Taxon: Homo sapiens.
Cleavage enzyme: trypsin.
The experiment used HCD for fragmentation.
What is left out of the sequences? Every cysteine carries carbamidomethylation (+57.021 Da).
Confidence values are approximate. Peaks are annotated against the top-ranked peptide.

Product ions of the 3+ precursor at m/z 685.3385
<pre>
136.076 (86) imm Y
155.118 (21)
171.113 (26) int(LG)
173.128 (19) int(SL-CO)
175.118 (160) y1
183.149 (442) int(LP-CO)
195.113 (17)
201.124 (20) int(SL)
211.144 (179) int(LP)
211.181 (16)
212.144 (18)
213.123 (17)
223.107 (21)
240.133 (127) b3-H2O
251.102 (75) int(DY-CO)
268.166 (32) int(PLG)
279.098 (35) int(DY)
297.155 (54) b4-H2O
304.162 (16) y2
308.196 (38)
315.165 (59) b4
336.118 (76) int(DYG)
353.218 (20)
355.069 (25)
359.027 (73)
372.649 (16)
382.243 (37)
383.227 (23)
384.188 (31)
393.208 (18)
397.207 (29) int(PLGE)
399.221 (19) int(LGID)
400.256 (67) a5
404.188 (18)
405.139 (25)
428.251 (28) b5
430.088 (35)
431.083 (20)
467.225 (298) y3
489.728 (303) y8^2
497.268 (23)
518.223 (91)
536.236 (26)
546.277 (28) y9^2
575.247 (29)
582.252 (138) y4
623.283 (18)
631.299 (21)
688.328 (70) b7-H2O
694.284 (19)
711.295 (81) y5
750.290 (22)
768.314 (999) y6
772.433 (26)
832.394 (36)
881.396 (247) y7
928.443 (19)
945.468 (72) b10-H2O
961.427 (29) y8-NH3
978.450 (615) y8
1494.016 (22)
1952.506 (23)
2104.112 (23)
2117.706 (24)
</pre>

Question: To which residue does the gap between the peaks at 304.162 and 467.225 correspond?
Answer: The spacing of 163.063 matches tyrosine (Y), whose residue mass is 163.063.

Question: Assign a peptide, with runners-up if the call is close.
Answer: GSLGIDYGLSLPLGEDYER
Reliability: 0.99

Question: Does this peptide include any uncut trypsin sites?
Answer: It has none.

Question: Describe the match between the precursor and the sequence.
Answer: The theoretical value, m/z 685.3407, yields a relative error of -3.3 ppm.

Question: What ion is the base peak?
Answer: It is y6 at m/z 768.314: the last 6 residues (GEDYER), charge 1+.

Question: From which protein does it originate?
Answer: Centrosome and spindle pole-associated protein 1 (CSPP1, Q1MSJ5), residues 100 to 118.